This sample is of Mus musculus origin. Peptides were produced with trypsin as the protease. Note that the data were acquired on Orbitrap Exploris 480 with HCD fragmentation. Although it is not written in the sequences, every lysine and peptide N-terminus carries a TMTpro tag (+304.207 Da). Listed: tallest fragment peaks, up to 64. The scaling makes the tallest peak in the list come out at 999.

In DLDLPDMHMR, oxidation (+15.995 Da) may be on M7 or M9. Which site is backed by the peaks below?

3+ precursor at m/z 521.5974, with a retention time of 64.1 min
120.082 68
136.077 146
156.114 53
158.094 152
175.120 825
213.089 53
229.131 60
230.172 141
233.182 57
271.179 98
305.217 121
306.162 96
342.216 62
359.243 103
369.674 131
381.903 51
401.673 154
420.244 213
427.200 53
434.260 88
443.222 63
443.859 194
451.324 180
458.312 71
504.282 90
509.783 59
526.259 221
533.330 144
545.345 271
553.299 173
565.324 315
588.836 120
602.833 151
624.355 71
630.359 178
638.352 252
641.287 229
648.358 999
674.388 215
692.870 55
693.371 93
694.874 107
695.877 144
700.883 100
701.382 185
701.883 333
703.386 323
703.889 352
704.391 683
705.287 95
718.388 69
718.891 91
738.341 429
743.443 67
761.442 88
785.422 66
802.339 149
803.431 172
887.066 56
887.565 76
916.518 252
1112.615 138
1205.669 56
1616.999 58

Putting the modification on M7 matches y2+ at 306.162 and y3+ at 443.222; putting it on M9 does not. M7 is the modified position, so the peptide reads DLDLPDM[Oxidation]HMR.

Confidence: 0.99
What each peak is: 648.36: b3+, 175.12: y1+, 738.34: y6-CH4SO+, 641.29: y5-CH4SO+, 526.26: y4-CH4SO+, 420.24: b1+, 401.67: y6++, 158.09: y1-NH3+, 802.34: y6+, 533.33: b2+, 369.67: y6-CH4SO++, 305.22: intact tag, 306.16: y2+, 705.29: y5+, 761.44: b4+, 443.22: y3+
Probably mixed in: EGRLEESVALR [z=3] - 359.24: y3+, 458.31: y4+, 545.35: y5+, 674.39: y6+, 803.43: y7+, 916.52: y8+